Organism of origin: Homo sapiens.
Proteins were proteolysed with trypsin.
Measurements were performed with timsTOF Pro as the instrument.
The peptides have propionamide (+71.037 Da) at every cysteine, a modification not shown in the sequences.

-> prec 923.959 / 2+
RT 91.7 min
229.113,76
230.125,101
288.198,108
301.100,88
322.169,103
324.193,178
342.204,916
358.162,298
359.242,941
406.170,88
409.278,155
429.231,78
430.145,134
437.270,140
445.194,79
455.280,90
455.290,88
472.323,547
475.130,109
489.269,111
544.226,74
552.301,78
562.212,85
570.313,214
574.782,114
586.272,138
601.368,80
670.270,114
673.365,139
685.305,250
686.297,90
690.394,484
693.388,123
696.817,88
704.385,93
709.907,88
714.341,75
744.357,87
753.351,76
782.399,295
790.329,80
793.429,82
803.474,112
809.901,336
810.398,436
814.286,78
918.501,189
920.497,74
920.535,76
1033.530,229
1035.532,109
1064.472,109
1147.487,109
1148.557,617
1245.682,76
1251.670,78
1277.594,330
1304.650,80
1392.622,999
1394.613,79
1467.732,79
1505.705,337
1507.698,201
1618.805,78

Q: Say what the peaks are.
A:
- y2, 288.198
- b3-H2O, 324.193
- b3, 342.204
- internal LDE, 358.162
- y3, 359.242
- b4-H2O, 437.270
- b4, 455.290
- y4, 472.323
- internal DEDD, 475.130
- b5-H2O, 552.301
- internal DDLW(diox), 562.212
- b5, 570.313
- y9++, 574.782
- y5-NH3, 673.365
- y5, 690.394
- y11++, 696.817
- y12-H2O++, 744.357
- y12++, 753.351
- y6, 803.474
- y13++, 809.901
- y13++ isotope, 810.398
- y7, 918.501
- y8, 1033.530
- y9, 1148.557
- y10, 1277.594
- y11, 1392.622
- y12, 1505.705
- y13, 1618.805

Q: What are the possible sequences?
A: EVLLDEDDDLW(diox)IALR (prob. 0.90)

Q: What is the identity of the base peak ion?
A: The ion observed at m/z 1392.622 is y11. It represents the last 11 residues (DEDDDLWIALR), charge 1+.

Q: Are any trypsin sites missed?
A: None were missed.